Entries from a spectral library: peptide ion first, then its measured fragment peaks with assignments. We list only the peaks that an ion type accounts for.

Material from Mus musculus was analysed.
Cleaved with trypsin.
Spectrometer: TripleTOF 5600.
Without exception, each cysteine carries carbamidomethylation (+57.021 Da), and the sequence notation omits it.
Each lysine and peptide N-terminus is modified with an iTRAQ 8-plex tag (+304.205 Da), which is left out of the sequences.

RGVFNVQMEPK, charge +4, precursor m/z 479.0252
Mz 102.053 Int 33 <Imm-E> / Mz 104.051 Int 51 <Imm-M> / Mz 305.208 Int 41 <tag ion> / Mz 309.204 Int 35 <b3++> / Mz 451.314 Int 247 <y1+> / Mz 461.307 Int 46 <b1+> / Mz 501.302 Int 44 <b2-NH3+> / Mz 530.356 Int 23 <y2-H2O+> / Mz 548.367 Int 372 <y2+> / Mz 589.407 Int 40 <a3+> /
Mz 600.371 Int 52 <b3-NH3+> / Mz 617.397 Int 43 <b3+> / Mz 659.394 Int 21 <y3-H2O+> / Mz 736.474 Int 42 <a4+> / Mz 747.442 Int 29 <b4-NH3+> / Mz 764.470 Int 74 <b4+> / Mz 850.513 Int 68 <a5+> / Mz 861.491 Int 34 <b5-NH3+> / Mz 878.509 Int 1000 <b5+> / Mz 949.583 Int 91 <a6+> /
Mz 977.586 Int 102 <b6+> / Mz 1077.643 Int 59 <a7+> / Mz 1105.636 Int 188 <b7+>
Match probability: 99%

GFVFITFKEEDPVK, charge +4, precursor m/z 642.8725
Mz 197.126 Int 63 <int(PV)> / Mz 305.208 Int 197 <tag ion> / Mz 362.228 Int 444 <b1+> / Mz 451.315 Int 506 <y1+> / Mz 481.301 Int 453 <a2+> / Mz 509.296 Int 986 <b2+> / Mz 550.378 Int 137 <y2+> / Mz 562.344 Int 56 <int(KE)> / Mz 580.371 Int 288 <a3+> / Mz 608.366 Int 1000 <b3+> /
Mz 647.435 Int 429 <y3+> / Mz 681.422 Int 45 <int(TFK)> / Mz 727.442 Int 150 <a4+> / Mz 755.435 Int 568 <b4+> / Mz 762.463 Int 60 <y4+> / Mz 810.456 Int 47 <int(TFKE)> / Mz 850.982 Int 38 <y9++> / Mz 868.525 Int 116 <b5+> / Mz 951.563 Int 91 <b6-H2O+> / Mz 1599.913 Int 49 <y8+>
Match probability: 99%

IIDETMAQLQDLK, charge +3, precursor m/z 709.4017
Mz 104.053 Int 363 <Imm-M> / Mz 418.295 Int 1000 <b1+> / Mz 451.312 Int 1000 <y1+> / Mz 531.380 Int 637 <b2+> / Mz 564.414 Int 638 <y2+> / Mz 618.409 Int 637 <a3+> / Mz 646.401 Int 570 <b3+> / Mz 679.418 Int 454 <y3+> / Mz 775.461 Int 454 <b4+> / Mz 790.451 Int 273 <y4-NH3+> /
Mz 807.490 Int 546 <y4+> / Mz 858.494 Int 727 <b5-H2O+> / Mz 876.508 Int 729 <b5+> / Mz 989.521 Int 390 <b6-H2O+> / Mz 1078.571 Int 183 <b7+> / Mz 1119.689 Int 182 <y7+>
Match probability: 99%